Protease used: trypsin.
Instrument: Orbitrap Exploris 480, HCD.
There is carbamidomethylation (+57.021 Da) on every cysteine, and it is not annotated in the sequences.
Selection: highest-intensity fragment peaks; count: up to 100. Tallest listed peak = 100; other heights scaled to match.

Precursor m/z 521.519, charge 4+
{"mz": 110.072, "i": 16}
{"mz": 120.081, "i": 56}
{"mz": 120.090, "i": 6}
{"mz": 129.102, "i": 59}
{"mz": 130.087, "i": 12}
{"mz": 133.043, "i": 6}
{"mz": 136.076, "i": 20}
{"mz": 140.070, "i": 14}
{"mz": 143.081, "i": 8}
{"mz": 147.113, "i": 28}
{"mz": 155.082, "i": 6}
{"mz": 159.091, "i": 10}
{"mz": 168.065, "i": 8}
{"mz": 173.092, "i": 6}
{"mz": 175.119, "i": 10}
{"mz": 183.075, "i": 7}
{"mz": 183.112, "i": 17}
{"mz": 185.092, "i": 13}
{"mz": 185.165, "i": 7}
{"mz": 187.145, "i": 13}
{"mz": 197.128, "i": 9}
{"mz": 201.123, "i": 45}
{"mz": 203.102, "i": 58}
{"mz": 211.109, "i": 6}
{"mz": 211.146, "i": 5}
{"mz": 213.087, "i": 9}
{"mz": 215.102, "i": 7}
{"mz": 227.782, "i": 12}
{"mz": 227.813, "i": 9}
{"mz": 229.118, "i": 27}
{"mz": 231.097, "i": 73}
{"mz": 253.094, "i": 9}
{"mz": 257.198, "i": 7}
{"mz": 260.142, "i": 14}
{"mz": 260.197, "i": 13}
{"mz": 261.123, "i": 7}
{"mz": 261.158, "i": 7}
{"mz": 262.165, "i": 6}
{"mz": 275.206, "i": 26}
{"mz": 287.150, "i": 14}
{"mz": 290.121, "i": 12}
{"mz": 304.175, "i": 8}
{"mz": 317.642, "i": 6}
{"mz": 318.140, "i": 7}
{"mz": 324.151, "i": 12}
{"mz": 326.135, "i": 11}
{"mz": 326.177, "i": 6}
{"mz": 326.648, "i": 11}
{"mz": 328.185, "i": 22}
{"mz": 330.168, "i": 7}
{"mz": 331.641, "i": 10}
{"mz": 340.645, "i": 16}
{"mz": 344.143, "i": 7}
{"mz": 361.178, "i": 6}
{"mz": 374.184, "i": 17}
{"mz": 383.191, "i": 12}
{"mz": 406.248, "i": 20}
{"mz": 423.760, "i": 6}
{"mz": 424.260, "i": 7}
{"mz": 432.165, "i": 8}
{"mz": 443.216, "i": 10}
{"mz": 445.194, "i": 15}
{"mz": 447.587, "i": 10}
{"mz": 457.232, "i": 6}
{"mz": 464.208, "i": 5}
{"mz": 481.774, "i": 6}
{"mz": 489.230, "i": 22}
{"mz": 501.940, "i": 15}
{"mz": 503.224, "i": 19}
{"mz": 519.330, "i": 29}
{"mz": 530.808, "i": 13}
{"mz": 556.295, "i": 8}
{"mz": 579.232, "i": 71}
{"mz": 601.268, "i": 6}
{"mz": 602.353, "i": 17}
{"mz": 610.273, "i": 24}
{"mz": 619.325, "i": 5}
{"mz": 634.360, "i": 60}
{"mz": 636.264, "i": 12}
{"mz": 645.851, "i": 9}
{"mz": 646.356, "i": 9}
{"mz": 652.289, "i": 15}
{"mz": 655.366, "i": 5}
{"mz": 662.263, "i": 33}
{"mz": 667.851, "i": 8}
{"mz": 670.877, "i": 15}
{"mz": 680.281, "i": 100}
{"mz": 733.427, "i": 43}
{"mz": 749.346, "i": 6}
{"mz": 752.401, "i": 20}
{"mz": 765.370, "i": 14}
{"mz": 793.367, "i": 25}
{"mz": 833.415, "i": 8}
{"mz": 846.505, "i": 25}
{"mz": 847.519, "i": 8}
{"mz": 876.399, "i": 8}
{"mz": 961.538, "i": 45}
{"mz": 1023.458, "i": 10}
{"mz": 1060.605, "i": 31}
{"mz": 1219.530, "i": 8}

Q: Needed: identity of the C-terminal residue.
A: K, that is, lysine.

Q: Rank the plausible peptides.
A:
1. FRCDTLTEVDLVDLMKK	99%

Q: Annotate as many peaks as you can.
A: Imm-F at 120.081, y1-H2O+ at 129.102, y1-NH3+ at 130.087, Imm-C(cam) at 133.043, y1+ at 147.113, int. EV-CO at 201.123, int. TE-CO at 203.102, int. EV-H2O at 211.109, int. TE-H2O at 213.087, int. VD at 215.102, int. EV at 229.118, int. TE at 231.097, y2-H2O+ at 257.198, int. MK at 260.142, y2+ at 275.206, b2-NH3+ at 287.150, b4++ at 290.121, b2+ at 304.175, int. EVD-H2O at 326.135, int. VDL at 328.185, int. DTL at 330.168, b5-H2O++ at 331.641, b5++ at 340.645, int. EVD at 344.143, y3+ at 406.248, y7++ at 423.760, int. RCD at 432.165, int. DLVD at 443.216, int. TEVD at 445.194, int. EVDL at 457.232, b3+ at 464.208, b8-H2O++ at 503.224, y4+ at 519.330, y9++ at 530.808, b4+ at 579.232, b10-H2O++ at 610.273, y5+ at 634.360, y11++ at 645.851, y11++ isotope at 646.356, a5+ at 652.289, b5+ at 680.281, y6+ at 733.427, a6+ at 765.370, b6+ at 793.367, y7+ at 846.505, b7-H2O+ at 876.399, y8+ at 961.538, b8+ at 1023.458, y9+ at 1060.605, b10-H2O+ at 1219.530

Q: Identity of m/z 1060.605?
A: m/z 1060.605 is labelled y9+, which refers to the last 9 residues (VDLVDLMKK), charge 1+.